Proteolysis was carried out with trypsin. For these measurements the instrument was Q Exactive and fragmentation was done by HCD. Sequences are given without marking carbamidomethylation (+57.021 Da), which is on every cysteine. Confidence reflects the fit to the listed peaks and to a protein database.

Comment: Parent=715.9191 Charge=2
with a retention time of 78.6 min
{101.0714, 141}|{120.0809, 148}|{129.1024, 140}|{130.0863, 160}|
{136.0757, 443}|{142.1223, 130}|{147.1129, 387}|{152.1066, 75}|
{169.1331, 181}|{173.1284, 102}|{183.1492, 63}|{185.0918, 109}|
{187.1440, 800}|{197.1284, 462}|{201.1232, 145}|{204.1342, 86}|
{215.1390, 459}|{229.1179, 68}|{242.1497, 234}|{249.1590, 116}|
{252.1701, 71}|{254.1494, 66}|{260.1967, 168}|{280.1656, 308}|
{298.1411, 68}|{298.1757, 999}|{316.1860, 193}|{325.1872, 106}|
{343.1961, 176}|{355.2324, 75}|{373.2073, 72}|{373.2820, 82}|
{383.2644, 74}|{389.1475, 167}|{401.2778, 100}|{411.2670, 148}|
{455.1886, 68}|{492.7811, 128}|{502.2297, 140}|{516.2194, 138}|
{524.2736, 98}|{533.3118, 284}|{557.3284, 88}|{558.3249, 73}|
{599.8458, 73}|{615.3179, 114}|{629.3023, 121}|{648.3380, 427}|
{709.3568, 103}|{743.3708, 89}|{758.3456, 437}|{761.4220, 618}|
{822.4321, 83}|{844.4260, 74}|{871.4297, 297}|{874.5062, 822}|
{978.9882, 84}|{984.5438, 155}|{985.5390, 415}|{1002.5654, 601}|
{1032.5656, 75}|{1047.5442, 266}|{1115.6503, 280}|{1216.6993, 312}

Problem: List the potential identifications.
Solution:
#1 LTTLQLIDCLIK	confident, 99%

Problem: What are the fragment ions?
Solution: b3-18 (298.1757), y7 (874.5062), a2 (187.1440), y6 (761.4220), y8 (1002.5654), b2-18 (197.1284), b2 (215.1390), y5 (648.3380), y8-17 (985.5390), y1 (147.1129), y10 (1216.6993), y4 (533.3118), y9 (1115.6503), internal LQ (242.1497), b3 (316.1860), internal TLQ (343.1961), y2 (260.1967), internal IDC (389.1475), y1-17 (130.0863), internal ID-28 (201.1232), imm(Q) (101.0714), y1-18 (129.1024), internal LIDC (502.2297), y8-18^2 (492.7811), internal TLQ-18 (325.1872), b5 (557.3284), y3 (373.2820), internal LQL (355.2324), y10-18^2 (599.8458), y9^2 (558.3249), internal ID (229.1179)

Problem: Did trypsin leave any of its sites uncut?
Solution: Missed sites: 0.

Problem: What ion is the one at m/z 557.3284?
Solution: m/z 557.3284 is assigned as b5, that is, the first 5 residues (LTTLQ), charge 1+.

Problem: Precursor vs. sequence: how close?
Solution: The calculated m/z is 715.9180, so the error is +1.5 ppm.